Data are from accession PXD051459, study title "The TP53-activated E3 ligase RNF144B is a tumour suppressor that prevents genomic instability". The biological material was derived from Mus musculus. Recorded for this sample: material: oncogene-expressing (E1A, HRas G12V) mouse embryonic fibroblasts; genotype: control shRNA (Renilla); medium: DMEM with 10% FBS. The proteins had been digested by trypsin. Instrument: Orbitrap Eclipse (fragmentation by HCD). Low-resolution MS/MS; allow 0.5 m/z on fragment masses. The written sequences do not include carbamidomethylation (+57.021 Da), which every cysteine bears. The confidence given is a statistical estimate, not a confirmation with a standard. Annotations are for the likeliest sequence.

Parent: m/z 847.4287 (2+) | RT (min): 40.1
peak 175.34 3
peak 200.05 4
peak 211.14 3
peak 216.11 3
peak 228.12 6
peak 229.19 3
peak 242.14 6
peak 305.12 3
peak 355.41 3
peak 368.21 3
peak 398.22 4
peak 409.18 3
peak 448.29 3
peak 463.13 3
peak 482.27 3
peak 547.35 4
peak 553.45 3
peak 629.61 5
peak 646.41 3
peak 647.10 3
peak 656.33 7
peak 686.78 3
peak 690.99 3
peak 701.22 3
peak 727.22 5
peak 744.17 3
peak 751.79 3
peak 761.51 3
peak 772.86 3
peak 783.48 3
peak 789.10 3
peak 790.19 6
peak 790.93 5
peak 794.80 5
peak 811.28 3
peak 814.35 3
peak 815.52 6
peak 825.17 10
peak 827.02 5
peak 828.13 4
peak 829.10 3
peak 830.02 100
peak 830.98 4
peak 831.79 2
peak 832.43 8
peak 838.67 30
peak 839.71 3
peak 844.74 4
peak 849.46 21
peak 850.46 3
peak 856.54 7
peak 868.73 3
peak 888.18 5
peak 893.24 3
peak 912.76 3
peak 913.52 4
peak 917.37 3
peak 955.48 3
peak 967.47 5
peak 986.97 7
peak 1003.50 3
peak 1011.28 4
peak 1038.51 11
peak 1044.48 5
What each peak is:
409.18	y3
967.47	y8
1038.51	y9
242.14	b2
398.22	b3
656.33	b5
856.54	b7
1044.48	b9
305.12	y2-NH3
838.67	parent-H2O++
Candidate sequences:
  LQREEAESTLQSFR: 0.99
Mods: none
Elemental formula: C71H116N22O26
Calculated monoisotopic mass: 1692.8431 Da
Share of listed intensity explained: 20%
Bond coverage: 7 of 13
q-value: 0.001
Measured neutral mass: 1692.843 Da
Cleavage: one end was not made by the enzyme
Residues whose order the peaks leave open: L1-Q2, S8-T9, L10-Q11, S12-R14